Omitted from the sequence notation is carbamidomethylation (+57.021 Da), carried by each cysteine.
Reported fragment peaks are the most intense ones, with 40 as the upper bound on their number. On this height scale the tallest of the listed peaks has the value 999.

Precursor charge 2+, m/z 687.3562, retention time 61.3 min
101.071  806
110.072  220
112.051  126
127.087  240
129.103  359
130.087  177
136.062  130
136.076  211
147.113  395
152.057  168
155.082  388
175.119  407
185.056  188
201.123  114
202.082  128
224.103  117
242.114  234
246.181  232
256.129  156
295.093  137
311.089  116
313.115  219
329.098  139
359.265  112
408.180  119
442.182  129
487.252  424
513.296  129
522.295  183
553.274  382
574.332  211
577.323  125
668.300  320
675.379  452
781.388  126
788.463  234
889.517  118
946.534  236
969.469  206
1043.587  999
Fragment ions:
101.071	imm Q
175.119	y1
185.056	b2-H2O
256.129	internal PGT
313.115	b3-H2O
513.296	y10-H2O^2
522.295	y10^2
574.332	y5
577.323	y11-H2O^2
675.379	y6
788.463	y7
889.517	y8
946.534	y9
1043.587	y10
Best match: DSQPGTITGTIQR (prob. 0.99)
Chemical formula: C56H96N18O22 | Theoretical neutral mass: 1372.6947 Da | Matched intensity: 45% | Cleavages seen: 7 of 12 | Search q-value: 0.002 | From protein: Sun domain-containing protein 1 (sun-1, Q20924) | Position in protein: 42-54 | Species: Caenorhabditis elegans | Neutral mass: 1372.698 Da | Order not fixed by the main ion series: D1-Q3, G9-Q12

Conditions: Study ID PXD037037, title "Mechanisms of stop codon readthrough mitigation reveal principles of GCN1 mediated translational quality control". Species in the dataset: Caenorhabditis elegans and Homo sapiens. The proteins were cleaved with trypsin. Instrument: Q Exactive HF (fragmentation by HCD).